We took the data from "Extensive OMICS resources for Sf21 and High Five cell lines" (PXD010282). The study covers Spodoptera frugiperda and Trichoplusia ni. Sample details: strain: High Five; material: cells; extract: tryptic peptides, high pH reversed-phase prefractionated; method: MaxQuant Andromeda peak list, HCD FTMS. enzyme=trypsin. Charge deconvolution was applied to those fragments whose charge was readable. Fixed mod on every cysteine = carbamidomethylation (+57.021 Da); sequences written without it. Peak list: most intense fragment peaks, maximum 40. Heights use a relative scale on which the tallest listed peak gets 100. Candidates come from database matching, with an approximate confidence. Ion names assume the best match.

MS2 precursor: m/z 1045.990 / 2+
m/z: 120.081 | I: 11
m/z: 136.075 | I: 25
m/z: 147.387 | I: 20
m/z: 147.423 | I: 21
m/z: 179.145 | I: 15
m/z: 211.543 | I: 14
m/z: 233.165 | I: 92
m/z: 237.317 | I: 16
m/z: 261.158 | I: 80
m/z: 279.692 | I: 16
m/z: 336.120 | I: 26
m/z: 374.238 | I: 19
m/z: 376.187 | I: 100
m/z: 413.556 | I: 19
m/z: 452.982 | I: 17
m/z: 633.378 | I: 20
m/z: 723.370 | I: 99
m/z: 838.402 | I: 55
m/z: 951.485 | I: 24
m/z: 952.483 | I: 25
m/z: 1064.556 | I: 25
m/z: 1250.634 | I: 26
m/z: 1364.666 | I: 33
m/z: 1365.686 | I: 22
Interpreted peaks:
y3	374.24
y6	723.37
y7	838.40
y8	951.49
y9	1064.56
y12	1364.67
b2	261.16
b3	376.19
a2	233.17
int(DYG)	336.12
Imm-F	120.08
Imm-Y	136.08
y8 iso1	952.48
Rank 1: IFDYGMDANLLDGYEINK - 90%
Modified residues: none
Monoisotopic mass: 2089.9667 Da
Share of listed intensity explained: 75%
Protein match: Uncharacterized protein LOC113498285 (LOC113498285, A0A7E5W162)
Position in protein: 496-513
Organism: Trichoplusia ni
Measured neutral mass: 2089.965 Da
Order not fixed by the main ion series: I1-F2, Y4-M6, D7-N9, G13-E15, I16-K18